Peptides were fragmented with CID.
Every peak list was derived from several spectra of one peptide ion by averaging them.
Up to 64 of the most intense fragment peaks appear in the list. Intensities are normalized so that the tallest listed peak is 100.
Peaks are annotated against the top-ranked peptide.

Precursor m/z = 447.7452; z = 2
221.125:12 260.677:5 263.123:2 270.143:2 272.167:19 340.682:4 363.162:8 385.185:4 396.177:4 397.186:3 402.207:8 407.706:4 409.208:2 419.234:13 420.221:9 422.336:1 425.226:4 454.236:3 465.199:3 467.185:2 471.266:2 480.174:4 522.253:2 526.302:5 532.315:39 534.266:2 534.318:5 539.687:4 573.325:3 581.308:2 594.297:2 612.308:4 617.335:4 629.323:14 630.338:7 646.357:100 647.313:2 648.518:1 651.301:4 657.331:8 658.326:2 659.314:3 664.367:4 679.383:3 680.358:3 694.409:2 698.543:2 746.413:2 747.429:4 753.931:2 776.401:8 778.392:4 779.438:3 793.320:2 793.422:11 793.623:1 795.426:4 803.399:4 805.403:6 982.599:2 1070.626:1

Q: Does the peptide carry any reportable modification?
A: No, nothing to report.

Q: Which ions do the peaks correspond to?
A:
y5: 646.357
y4: 532.315
y2: 272.167
y3: 419.234
a2: 221.125
y6: 793.422
y3-17: 402.207
y6-17: 776.401
b3: 363.162

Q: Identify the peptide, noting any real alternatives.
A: TFNIFPR 99%

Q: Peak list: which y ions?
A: y2, y3, y4, y5 and y6.